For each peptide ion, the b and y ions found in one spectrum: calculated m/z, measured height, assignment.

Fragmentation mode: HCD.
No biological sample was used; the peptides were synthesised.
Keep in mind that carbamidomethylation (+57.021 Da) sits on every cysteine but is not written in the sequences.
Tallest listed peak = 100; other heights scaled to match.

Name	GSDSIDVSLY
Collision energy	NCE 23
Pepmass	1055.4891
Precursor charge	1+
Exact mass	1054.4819
Product m/z	RA	label
295.1652	3	y2
347.1198	4	b4
382.1973	2	y3
460.2038	10	b5
481.2657	3	y4
575.2308	23	b6
596.2926	10	y5
674.2991	100	b7
709.3767	2	y6
761.3312	47	b8
874.4153	63	b9

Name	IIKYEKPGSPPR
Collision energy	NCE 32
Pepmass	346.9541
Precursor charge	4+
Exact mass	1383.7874
Product m/z	RA	label
175.1190	43	y1
185.1159	4	y3++
272.1717	34	y2
305.6690	8	y6++
369.2245	24	y3
369.7165	13	y7++
386.8804	4	y10+++
434.2378	2	y8++
456.2565	7	y4
513.2780	17	y5
515.7695	8	y9++
579.8170	10	y10++
610.3307	100	y6
738.4257	9	y7
867.4683	5	y8
1030.5316	4	y9

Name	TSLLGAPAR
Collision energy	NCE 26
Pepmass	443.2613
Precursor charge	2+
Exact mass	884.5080
Product m/z	RA	label
175.1190	1	y1
189.0870	14	b2
292.6794	3	y6++
302.1711	22	b3
343.2088	10	y3
349.2214	5	y7++
414.2459	8	y4
415.2551	6	b4
471.2674	100	y5
472.2766	17	b5
584.3515	44	y6
697.4355	13	y7
784.4676	2	y8

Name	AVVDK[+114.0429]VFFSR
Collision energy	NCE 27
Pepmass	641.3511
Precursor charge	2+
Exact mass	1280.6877
Product m/z	RA	label
171.1128	28	b2
175.1190	6	y1
262.1510	13	y2
270.1812	7	b3
385.2082	3	b4
409.2194	23	y3
449.2507	7	y6++
506.7642	13	y7++
556.2878	100	y4
605.8326	5	y9++
627.3461	6	b5
655.3562	31	y5
726.4145	9	b6
873.4828	6	b7
897.4941	17	y6
1012.5211	47	y7
1020.5513	4	b8
1107.5834	1	b9
1111.5895	39	y8